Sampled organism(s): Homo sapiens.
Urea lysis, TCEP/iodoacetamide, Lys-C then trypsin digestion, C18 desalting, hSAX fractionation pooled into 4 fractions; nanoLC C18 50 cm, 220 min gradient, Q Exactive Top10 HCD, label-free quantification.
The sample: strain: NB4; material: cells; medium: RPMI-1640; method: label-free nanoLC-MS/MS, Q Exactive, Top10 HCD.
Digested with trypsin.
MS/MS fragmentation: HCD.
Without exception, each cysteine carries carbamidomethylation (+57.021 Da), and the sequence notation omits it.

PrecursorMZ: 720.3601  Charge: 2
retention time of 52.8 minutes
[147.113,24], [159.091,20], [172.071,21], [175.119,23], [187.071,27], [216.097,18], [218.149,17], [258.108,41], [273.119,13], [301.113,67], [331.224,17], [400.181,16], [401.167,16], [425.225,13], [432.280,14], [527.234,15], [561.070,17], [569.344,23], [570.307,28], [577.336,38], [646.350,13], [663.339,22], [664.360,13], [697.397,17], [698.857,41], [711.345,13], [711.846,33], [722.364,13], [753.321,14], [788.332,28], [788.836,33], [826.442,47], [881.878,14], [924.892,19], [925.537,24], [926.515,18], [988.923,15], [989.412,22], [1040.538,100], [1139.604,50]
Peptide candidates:
- (carb)-AGEVDVEQHTLAK (prob. 0.99)
Modified residues: carbamylation on the N-terminus
Molecular formula: C60H98N18O23
Calculated mass: 1438.7052 Da
Precursor error: +0.3 ppm
Bonds covered: 10 of 12
Protein match: G2/mitotic-specific cyclin-B2 (CCNB2, O95067)
Protein positions: 276-288
Species: Homo sapiens
Neutral mass: 1438.706 Da
Stretches of unproven order: D5-V6, T10-L11
Peak assignments: 147.113 is y1 | 218.149 is y2 | 432.280 is y4 | 569.344 is y5 | 697.397 is y6 | 826.442 is y7 | 1040.538 is y9 | 1139.604 is y10 | 570.307 is y10++ | 663.339 is y12++ | 172.071 is b2 | 301.113 is b3 | 400.181 is b4 | 273.119 is a3 | 711.345 is parent-H2O++ | 711.846 is parent-NH3++ | 187.071 is internal-GE | 258.108 is internal-EQ | 401.167 is internal-GEVD